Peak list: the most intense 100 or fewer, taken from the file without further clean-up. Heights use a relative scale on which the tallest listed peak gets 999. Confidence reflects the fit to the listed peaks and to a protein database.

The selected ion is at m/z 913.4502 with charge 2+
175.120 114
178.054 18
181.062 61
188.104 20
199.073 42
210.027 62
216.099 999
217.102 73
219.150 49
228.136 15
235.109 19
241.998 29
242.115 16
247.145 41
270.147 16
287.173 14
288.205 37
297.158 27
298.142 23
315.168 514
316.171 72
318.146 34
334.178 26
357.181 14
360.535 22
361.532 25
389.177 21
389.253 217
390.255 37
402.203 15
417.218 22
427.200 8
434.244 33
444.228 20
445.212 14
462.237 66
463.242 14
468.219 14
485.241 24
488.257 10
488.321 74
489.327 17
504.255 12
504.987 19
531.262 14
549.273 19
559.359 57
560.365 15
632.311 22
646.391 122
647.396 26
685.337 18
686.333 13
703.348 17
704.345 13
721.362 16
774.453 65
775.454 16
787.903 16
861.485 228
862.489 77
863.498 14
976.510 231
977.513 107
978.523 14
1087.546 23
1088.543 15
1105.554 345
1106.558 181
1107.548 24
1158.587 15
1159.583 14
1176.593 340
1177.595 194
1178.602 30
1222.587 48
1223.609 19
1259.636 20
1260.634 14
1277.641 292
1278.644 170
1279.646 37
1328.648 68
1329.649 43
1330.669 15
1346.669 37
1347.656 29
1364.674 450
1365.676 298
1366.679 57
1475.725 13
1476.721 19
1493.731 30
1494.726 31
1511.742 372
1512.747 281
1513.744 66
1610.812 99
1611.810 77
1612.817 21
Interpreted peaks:
| m/z | ion |
|---|---|
| 175.12 | y_1+ |
| 288.21 | y_2+ |
| 389.25 | y_3+ |
| 488.32 | y_4+ |
| 559.36 | y_5+ |
| 646.39 | y_6+ |
| 774.45 | y_7+ |
| 861.49 | y_8+ |
| 976.51 | y_9+ |
| 1105.55 | y_10+ |
| 1176.59 | y_11+ |
| 1277.64 | y_12+ |
| 1364.67 | y_13+ |
| 1511.74 | y_14+ |
| 1610.81 | y_15+ |
| 216.10 | b_2+ |
| 315.17 | b_3+ |
| 462.24 | b_4+ |
| 549.27 | b_5+ |
| 721.36 | b_7+ |
| 1087.55 | y_10-H2O+ |
| 1158.59 | y_11-H2O+ |
| 1259.64 | y_12-H2O+ |
| 1346.67 | y_13-H2O+ |
| 1493.73 | y_14-H2O+ |
| 1494.73 | y_14-NH3+ |
| 199.07 | b_2-NH3+ |
| 297.16 | b_3-H2O+ |
| 298.14 | b_3-NH3+ |
| 444.23 | b_4-H2O+ |
| 445.21 | b_4-NH3+ |
| 531.26 | b_5-H2O+ |
| 632.31 | b_6-H2O+ |
| 703.35 | b_7-H2O+ |
| 188.10 | a_2+ |
| 287.17 | a_3+ |
| 434.24 | a_4+ |
| 219.15 | VF-CO internal |
| 228.14 | QV internal |
| 235.11 | FS internal |
| 247.15 | VF internal |
| 334.18 | VFS internal |
| 217.10 | b_2+ iso1 |
| 316.17 | b_3+ iso1 |
| 390.26 | y_3+ iso1 |
| 463.24 | b_4+ iso1 |
| 489.33 | y_4+ iso1 |
| 560.37 | y_5+ iso1 |
| 647.40 | y_6+ iso1 |
| 775.45 | y_7+ iso1 |
| 862.49 | y_8+ iso1 |
| 863.50 | y_8+ iso2 |
| 977.51 | y_9+ iso1 |
| 978.52 | y_9+ iso2 |
| 1088.54 | y_10-H2O+ iso1 |
| 1106.56 | y_10+ iso1 |
| 1159.58 | y_11-H2O+ iso1 |
| 1177.60 | y_11+ iso1 |
| 1178.60 | y_11+ iso2 |
| 1260.63 | y_12-H2O+ iso1 |
| 1278.64 | y_12+ iso1 |
| 1279.65 | y_12+ iso2 |
| 1365.68 | y_13+ iso1 |
| 1366.68 | y_13+ iso2 |
| 1512.75 | y_14+ iso1 |
| 1513.74 | y_14+ iso2 |
| 1611.81 | y_15+ iso1 |
| 1612.82 | y_15+ iso2 |
Best candidate: SQVFSTAEDSQSAVTIR, probability 99%
Mods: none | Formula: C76H124N22O30 | Explained intensity: 90% | Cleavages seen: 15 of 16 | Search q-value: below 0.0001 | Precursor neutral mass: 1824.886 Da

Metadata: Protease: trypsin. MS used: Q Exactive.